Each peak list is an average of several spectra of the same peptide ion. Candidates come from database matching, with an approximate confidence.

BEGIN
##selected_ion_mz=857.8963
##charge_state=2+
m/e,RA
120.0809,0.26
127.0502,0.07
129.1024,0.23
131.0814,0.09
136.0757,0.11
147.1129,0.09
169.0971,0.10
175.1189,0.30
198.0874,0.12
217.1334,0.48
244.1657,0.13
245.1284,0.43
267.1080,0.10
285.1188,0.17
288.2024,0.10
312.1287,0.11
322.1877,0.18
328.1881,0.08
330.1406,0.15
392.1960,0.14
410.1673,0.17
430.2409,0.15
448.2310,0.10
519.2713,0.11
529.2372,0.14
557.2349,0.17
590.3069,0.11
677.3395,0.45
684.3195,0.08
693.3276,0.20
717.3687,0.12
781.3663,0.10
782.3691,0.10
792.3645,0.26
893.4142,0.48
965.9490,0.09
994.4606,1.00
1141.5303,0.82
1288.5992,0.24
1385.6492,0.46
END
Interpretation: GTGNPFFTTDSAAC[+57.0215]LR
Confidence: very strong, 99%
Elemental formula: C73H111N21O25S; Residues the ladder does not order: G1-N4
Annotated peaks: y1+ = 175.1189; y2+ = 288.2024; y3+ = 448.2310; y4+ = 519.2713; y5+ = 590.3069; y6+ = 677.3395; y7+ = 792.3645; y8+ = 893.4142; y9+ = 994.4606; y10+ = 1141.5303; y11+ = 1288.5992; y12+ = 1385.6492; y12++ = 693.3276; b4+ = 330.1406; y12-H2O++ = 684.3195; b3-H2O+ = 198.0874; b4-H2O+ = 312.1287; b5-NH3+ = 410.1673; b6-NH3+ = 557.2349; a2+ = 131.0814; int(PF-CO) = 217.1334; int(PF) = 245.1284; int(PFF) = 392.1960; imm F = 120.0809

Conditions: The sample material stems from Escherichia coli. The experiment used HCD for fragmentation.